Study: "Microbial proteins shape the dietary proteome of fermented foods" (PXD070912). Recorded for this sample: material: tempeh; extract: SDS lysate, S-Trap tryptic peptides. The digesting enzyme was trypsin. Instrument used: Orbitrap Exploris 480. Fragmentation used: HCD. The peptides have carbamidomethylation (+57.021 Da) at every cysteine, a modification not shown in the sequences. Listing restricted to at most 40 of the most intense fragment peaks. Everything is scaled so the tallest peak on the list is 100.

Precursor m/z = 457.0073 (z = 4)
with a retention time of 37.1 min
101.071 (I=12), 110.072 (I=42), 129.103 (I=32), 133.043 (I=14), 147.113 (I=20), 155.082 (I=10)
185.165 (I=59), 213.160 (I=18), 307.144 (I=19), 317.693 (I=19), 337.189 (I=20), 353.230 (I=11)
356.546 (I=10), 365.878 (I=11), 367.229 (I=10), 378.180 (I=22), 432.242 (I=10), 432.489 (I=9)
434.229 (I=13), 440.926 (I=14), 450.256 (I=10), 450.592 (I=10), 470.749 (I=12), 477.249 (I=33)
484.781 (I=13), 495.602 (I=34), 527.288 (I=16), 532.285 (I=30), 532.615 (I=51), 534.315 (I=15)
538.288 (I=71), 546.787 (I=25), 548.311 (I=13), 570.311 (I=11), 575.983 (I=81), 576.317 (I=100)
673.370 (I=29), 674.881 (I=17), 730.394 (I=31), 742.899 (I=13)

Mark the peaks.
147.11 (y1), 307.14 (y2), 378.18 (y3), 477.25 (y4), 576.32 (y5), 673.37 (y6), 337.19 (y6^2), 730.39 (y7), 434.23 (y8^2), 546.79 (y11^2), 742.90 (y14^2), 495.60 (y14^3), 538.29 (y15^3), 575.98 (y16^3), 432.24 (y16^4), 213.16 (b2), 317.69 (b5^2), 367.23 (b6^2), 548.31 (b10^2), 365.88 (b10^3), 674.88 (b13^2), 450.26 (b13^3), 129.10 (y1-H2O), 185.17 (a2), 155.08 (int. GP), 353.23 (int. RVP), 101.07 (Q immonium), 110.07 (H immonium), 133.04 (C(cam) immonium), 432.49 (y16^4 iso1), 450.59 (b13^3 iso1)

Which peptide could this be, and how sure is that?
1. VLQHRVPAGHGPVVACK - 0.99